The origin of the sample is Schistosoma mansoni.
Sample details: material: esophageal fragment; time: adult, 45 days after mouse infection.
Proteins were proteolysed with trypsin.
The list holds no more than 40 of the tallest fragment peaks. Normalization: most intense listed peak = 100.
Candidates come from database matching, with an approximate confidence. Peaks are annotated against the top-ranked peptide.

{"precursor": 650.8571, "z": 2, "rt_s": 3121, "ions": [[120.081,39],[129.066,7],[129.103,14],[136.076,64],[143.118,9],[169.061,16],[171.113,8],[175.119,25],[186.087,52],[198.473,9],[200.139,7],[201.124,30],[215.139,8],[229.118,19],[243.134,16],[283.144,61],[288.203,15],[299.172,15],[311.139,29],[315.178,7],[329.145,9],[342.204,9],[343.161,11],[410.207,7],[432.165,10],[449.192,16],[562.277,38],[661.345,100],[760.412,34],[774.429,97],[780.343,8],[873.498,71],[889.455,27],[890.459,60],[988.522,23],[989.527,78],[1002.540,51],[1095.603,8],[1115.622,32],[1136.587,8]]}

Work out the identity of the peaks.
ion	m/z
y1 +R	175.119
y3 +NC[Carbamidomethyl]	449.192
y4 +I	562.277
y5 +V	661.345
y6 +L	774.429
y7 +V	873.498
y8 +E	1002.540
y9 +L	1115.622
b2 +GQ	186.087
b3 +L	299.172
y3-NH3	432.165
b2-NH3	169.061
b4-H2O	410.207
int. EV-CO	201.124
int. LE-CO	215.139
int. EV	229.118
int. LE	243.134
int. LEV	342.204

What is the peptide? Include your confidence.
GQLEVLVINC[Carbamidomethyl]R
Confidence: very high, 99%

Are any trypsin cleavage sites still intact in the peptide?
No.

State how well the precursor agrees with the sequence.
The calculated m/z is 650.8557, so the error is +2.1 ppm.

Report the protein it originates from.
Filamin-related (A0A5K4F659), residues 312 to 322 (other genes whose proteins hold it: 2).